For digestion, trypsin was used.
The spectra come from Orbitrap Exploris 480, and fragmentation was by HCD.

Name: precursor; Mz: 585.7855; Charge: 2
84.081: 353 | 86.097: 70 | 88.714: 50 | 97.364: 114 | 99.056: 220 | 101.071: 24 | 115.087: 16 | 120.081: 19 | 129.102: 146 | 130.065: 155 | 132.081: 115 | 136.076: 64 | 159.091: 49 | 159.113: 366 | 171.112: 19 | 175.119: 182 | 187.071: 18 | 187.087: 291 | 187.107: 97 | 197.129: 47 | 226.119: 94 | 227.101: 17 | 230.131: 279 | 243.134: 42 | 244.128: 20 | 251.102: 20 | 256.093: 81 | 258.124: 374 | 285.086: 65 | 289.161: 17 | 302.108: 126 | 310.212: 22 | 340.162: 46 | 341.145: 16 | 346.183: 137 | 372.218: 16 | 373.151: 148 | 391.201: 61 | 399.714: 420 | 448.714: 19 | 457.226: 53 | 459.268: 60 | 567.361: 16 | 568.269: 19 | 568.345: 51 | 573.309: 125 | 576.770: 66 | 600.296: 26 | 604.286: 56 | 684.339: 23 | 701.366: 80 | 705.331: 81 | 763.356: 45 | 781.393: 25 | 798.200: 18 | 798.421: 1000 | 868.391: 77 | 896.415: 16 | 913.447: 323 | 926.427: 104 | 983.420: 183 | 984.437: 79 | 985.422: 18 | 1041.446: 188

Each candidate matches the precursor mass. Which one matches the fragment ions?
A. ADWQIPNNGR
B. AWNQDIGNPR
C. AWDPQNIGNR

Which one? C, AWDPQNIGNR.

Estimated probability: 99%
Assigned peaks: 86.10 is immonium L/I | 101.07 is immonium Q | 159.09 is immonium W | 171.11 is int(IG) | 175.12 is y1 | 226.12 is int(PQ) | 230.13 is a2 | 258.12 is b2 | 289.16 is y2 | 340.16 is int(PQN) | 341.15 is int(DPQ) | 346.18 is y3 | 373.15 is b3 | 391.20 is y7-NH3 2+ | 399.71 is y7 2+ | 448.71 is y8-NH3 2+ | 457.23 is y8 2+ | 459.27 is y4 | 573.31 is y5 | 684.34 is y6-NH3 | 701.37 is y6 | 781.39 is y7-NH3 | 798.42 is y7 | 896.42 is y8-NH3 | 913.45 is y8